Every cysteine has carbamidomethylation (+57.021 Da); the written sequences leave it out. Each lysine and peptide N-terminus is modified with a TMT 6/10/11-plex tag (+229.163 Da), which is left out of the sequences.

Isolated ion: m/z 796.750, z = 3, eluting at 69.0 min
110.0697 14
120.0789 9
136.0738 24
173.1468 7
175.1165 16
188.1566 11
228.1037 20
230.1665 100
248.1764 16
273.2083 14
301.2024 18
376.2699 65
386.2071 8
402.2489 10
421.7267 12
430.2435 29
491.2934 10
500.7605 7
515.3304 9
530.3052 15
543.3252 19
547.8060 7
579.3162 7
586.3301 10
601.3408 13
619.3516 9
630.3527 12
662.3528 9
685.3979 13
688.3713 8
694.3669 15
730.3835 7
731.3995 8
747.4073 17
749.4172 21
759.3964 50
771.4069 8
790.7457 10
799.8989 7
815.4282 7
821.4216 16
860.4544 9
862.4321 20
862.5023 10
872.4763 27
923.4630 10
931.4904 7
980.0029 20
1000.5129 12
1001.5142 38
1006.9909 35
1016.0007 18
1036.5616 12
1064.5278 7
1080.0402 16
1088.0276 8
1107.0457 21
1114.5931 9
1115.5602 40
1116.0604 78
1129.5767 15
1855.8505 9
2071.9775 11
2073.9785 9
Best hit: AELSELEQQIRDQQDK
Assignment confidence: 0.99
Also possible: none found
Calculated mass: 2387.2698 Da
Matched intensity: 56%
Protein match: TRAF3-interacting protein 1 (Traf3ip1, Q149C2)
Taxon: Mus musculus
Measured neutral mass: 2387.228 Da
Residues whose order the peaks leave open: Q9-R11
Fragment ions:
230.1665	cleaved tag
273.2083	a_1
301.2024	b_1
376.2699	y_1
402.2489	a_2
430.2435	b_2
491.2934	y_2
500.7605	y_6-H2O++
515.3304	a_3
543.3252	b_3
601.3408	y_3-H2O
619.3516	y_3
630.3527	b_4
694.3669	y_9++
730.3835	y_4-NH3
731.3995	a_5
747.4073	y_4
759.3964	b_5
790.7457	precursor-H2O+++
815.4282	y_11++
821.4216	b_12++
862.4321	y_5
872.4763	b_6
923.4630	y_13++
980.0029	y_14++
1000.5129	y_6-H2O
1001.5142	y_6-NH3
1006.9909	b_15++
1114.5931	y_7-NH3
1129.5767	b_8

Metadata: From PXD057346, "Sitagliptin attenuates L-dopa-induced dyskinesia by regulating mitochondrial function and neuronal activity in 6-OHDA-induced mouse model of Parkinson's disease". Species sampled: Mus musculus. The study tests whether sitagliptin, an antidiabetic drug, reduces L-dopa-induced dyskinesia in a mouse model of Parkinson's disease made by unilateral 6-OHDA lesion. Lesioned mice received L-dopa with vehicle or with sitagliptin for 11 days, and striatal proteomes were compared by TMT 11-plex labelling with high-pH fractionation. Sample details: run type: fraction series; material: striatum; mixed conditions: vehicle + L-dopa and sitagliptin + L-dopa; fraction: fraction 09. Proteins were subjected to digestion with trypsin. Spectra were acquired by HCD fragmentation; the instrument was Orbitrap Exploris 240.